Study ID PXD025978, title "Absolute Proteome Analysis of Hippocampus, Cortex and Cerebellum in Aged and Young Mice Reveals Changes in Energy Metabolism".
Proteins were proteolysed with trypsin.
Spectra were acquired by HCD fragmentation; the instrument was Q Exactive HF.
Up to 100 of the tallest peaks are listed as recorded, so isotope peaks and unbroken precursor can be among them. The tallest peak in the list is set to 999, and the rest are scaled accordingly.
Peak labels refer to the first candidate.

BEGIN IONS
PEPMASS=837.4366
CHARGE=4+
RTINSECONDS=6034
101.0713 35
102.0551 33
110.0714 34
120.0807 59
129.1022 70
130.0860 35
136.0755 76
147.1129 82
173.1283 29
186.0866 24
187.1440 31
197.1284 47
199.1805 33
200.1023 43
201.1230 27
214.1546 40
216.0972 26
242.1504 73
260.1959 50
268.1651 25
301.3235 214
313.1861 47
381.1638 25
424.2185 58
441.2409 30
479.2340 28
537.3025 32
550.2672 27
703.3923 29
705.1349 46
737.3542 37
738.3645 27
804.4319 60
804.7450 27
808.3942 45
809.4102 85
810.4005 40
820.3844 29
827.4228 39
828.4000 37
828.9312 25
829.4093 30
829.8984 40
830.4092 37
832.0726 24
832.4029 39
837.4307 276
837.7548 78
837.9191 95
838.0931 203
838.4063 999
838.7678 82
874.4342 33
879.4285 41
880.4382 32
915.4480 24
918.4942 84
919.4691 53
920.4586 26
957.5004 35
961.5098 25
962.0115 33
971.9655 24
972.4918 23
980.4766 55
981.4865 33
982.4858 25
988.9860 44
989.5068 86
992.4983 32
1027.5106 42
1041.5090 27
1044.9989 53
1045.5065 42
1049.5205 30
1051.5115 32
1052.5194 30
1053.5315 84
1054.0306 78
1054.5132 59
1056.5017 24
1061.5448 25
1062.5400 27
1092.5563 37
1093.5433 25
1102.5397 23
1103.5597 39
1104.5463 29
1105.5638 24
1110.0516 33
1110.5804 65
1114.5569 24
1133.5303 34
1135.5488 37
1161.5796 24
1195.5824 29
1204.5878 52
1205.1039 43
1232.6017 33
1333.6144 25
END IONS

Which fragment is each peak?
101.07 -> a1; 102.06 -> E immonium; 120.08 -> F immonium; 129.10 -> y1-H2O; 130.09 -> y1-NH3; 147.11 -> y1; 173.13 -> internal LS-CO; 186.09 -> internal NA; 200.10 -> internal AQ; 201.12 -> internal LS; 214.15 -> a2; 216.10 -> internal NT; 242.15 -> b2; 260.20 -> y2; 313.19 -> b3; 424.22 -> b4-NH3; 441.24 -> b4; 537.30 -> b5-NH3; 703.39 -> y6; 804.43 -> y7; 809.41 -> b8-H2O; 810.40 -> b8-NH3; 827.42 -> b8; 837.43 -> parent⁴⁺; 874.43 -> y23³⁺; 918.49 -> y8; 957.50 -> b17-NH3²⁺; 972.49 -> y9-NH3; 980.48 -> y17-NH3²⁺; 988.99 -> y17²⁺; 989.51 -> y9; 992.50 -> b18-H2O²⁺; 1045.00 -> y18-NH3²⁺; 1045.51 -> y18-NH3²⁺ isotope; 1049.52 -> b19-NH3²⁺; 1053.53 -> y18²⁺; 1054.03 -> y18²⁺ isotope; 1103.56 -> y10; 1110.05 -> y19²⁺; 1110.58 -> b11-H2O; 1195.58 -> y21-NH3²⁺; 1232.60 -> y11

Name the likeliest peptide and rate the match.
1) QLAQIDGTLSTIEFQREALENANTNTEVLK: secure

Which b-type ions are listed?
b2, b3, b4 and b8.

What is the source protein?
Charged multivesicular body protein 4b (Chmp4b, Q9D8B3), residues 78 to 107.

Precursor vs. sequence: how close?
The calculated m/z comes out at 837.4336, for an error of +3.6 ppm.

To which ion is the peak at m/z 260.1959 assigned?
m/z 260.1959 corresponds to y2, i.e. the last 2 residues (LK), charge 1+.